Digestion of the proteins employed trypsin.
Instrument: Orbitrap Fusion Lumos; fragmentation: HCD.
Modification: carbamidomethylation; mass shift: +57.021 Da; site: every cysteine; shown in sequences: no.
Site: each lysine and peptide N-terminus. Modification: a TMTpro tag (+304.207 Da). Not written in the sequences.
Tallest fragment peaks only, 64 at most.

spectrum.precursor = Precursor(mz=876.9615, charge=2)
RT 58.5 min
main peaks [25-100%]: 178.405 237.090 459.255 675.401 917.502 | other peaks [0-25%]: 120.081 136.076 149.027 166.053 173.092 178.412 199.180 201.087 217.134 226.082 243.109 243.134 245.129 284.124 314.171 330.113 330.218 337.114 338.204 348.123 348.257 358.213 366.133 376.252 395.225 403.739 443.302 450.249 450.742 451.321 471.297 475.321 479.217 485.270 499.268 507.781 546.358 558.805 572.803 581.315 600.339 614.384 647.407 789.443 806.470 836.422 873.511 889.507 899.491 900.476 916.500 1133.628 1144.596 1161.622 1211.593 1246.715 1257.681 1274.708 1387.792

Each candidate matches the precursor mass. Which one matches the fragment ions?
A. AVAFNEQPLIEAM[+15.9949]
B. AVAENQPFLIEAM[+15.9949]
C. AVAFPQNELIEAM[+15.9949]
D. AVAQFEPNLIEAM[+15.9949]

B
Match counts for b and y ions: 10 for A, 14 for B, 10 for C and 10 for D.

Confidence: 99%
Fragment ions: immonium F (120.08), y1 (166.05), y2-CH4SO (173.09), int AE (201.09), int PF-CO (217.13), y2 (237.09), int NQ (243.11), int IE (243.13), int PF (245.13), int IEA (314.17), y3-H2O (348.12), a1 (348.26), int PFL (358.21), y3 (366.13), b1 (376.25), int PFLI (471.30), b2 (475.32), y4 (479.22), b3 (546.36), int PFLIE (600.34), a4 (647.41), b4 (675.40), b5 (789.44), y7 (836.42), a6 (889.51), b6-H2O (899.49), b6-NH3 (900.48), b6 (917.50), a8 (1133.63), b8-NH3 (1144.60), b8 (1161.62), a9 (1246.72), b9-NH3 (1257.68), b9 (1274.71), b10 (1387.79)